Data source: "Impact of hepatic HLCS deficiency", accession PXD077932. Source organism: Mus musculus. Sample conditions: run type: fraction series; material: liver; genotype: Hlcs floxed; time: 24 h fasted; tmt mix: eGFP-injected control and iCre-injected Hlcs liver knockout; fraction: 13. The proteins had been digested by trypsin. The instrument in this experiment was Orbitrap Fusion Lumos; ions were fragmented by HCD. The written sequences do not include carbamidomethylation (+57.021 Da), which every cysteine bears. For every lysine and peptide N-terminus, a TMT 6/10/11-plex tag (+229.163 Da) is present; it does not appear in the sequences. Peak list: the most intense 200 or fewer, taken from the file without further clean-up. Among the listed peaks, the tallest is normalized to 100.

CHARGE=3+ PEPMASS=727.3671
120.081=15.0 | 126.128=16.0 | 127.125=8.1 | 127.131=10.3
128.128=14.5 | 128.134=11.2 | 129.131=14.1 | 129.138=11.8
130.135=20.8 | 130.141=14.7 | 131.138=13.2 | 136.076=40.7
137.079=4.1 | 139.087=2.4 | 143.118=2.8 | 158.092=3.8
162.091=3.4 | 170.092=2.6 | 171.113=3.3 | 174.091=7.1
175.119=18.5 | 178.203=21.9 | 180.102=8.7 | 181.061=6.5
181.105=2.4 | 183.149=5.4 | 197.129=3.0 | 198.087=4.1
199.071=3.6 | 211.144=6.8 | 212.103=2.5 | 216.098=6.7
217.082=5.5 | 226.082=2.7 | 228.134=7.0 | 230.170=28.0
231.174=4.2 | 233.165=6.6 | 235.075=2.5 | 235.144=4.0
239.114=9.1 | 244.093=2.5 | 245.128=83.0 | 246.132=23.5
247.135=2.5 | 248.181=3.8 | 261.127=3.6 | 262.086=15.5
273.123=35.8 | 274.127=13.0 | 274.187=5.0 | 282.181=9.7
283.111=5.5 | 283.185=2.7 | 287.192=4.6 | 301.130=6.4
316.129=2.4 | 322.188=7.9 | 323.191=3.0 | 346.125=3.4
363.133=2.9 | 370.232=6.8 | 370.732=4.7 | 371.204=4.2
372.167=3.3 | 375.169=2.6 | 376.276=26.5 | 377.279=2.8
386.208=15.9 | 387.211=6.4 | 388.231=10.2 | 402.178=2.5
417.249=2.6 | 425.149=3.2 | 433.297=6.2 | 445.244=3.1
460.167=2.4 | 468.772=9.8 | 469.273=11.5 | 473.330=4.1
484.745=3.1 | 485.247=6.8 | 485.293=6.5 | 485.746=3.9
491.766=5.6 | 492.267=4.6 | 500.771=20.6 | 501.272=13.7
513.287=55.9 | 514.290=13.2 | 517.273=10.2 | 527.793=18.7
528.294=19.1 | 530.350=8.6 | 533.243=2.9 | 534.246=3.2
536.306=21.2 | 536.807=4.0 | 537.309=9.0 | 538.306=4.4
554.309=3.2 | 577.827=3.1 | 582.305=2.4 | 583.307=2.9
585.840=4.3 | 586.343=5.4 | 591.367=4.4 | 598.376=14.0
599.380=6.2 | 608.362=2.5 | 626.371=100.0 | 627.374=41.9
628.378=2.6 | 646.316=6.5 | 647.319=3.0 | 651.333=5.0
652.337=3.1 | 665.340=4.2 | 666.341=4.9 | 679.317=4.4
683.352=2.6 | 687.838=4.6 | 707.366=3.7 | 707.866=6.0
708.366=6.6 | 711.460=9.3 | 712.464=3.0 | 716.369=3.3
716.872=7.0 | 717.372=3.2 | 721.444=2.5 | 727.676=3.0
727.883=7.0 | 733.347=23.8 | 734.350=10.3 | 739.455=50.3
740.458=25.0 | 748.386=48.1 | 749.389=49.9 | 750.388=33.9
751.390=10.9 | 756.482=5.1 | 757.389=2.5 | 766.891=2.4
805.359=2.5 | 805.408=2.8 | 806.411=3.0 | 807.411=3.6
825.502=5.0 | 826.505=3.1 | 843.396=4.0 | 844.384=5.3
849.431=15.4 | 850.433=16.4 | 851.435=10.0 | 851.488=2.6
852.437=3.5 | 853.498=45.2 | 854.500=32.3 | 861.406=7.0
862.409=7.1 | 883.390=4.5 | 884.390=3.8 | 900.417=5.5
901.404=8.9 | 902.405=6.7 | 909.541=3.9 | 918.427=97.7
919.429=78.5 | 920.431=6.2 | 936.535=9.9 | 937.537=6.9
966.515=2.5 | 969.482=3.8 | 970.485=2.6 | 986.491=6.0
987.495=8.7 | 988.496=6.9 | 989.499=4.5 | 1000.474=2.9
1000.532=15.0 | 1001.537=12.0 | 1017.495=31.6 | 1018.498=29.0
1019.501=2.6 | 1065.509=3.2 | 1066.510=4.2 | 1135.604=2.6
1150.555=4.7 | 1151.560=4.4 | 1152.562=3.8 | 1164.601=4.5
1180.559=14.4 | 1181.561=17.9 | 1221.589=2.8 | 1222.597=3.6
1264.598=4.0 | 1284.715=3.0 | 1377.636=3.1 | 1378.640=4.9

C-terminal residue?
R = arginine.

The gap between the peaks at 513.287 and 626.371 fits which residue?
They sit 113.084 apart, and that matches leucine or isoleucine (L/I) (residue mass 113.084).

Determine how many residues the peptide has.
It contains 17 residues.

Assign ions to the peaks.
y1 +R (175.119) | y2 +V (274.187) | y3 +N (388.231) | y4 +E (517.273) | y5 +E (646.316) | y6 +S (733.347) | y7 +Q (861.406) | y8 +G (918.427) | y9 +V (1017.495) | y10 +Y (1180.559) | b1 +G (287.192) | b3 +PE (513.287) | b4 +L (626.371) | b5 +I (739.455) | b6 +N (853.498) | b7 +M[Oxidation] (1000.532) | y1-NH3 (158.092) | y3-NH3 (371.204) | y7-H2O (843.396) | y7-NH3 (844.384) | y8-H2O (900.417) | y8-NH3 (901.404) | y9-NH3 (1000.474) | y12-CH4SO (1377.636) | b4-H2O (608.362) | b5-H2O (721.444) | b7-CH4SO (936.535) | a3 (485.293) | a4 (598.376) | a5 (711.460) | a6 (825.502) | internal-QS-H2O (198.087) | internal-SE-H2O (199.071) | internal-QS (216.098) | internal-SE (217.082) | internal-EN-H2O (226.082) | internal-IN (228.134) | internal-EN (244.093) | internal-NM[Oxidation] (262.086) | internal-SEE (346.125) | internal-INM[Oxidation] (375.169) | internal-NM[Oxidation]Y (425.149) | internal-SEEN (460.167) | Y immonium (136.076) | tag ion (230.170) | tag reporter (126.128) | tag reporter (127.125) | tag reporter (127.131) | tag reporter (128.128) | tag reporter (128.134) | tag reporter (129.131) | tag reporter (129.138) | tag reporter (130.135) | tag reporter (130.141) | tag reporter (131.138) | Y immonium isotope (137.079) | tag ion isotope (231.174) | b3 isotope (514.290) | a4 isotope (599.380) | b4 isotope (627.374) | b4 2nd isotope (628.378) | y5 isotope (647.319) | a5 isotope (712.464) | y6 isotope (734.350) | b5 isotope (740.458) | a6 isotope (826.505) | b6 isotope (854.500) | y7 isotope (862.409) | y8-NH3 isotope (902.405) | y8 isotope (919.429) | y8 2nd isotope (920.431) | b7-CH4SO isotope (937.537) | b7 isotope (1001.537) | y9 isotope (1018.498) | y9 2nd isotope (1019.501) | y10 isotope (1181.561) | y12-CH4SO isotope (1378.640)

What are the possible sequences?
GPELINM[Oxidation]YVGQSEENVR [firm, 99%]

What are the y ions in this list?
y1, y2, y3, y4, y5, y6, y7, y8, y9 and y10.

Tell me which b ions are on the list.
b1, b3, b4, b5, b6 and b7.

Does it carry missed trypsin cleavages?
No site was missed.

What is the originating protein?
Peroxisomal ATPase PEX6 (Pex6, Q99LC9), residues 771 to 787.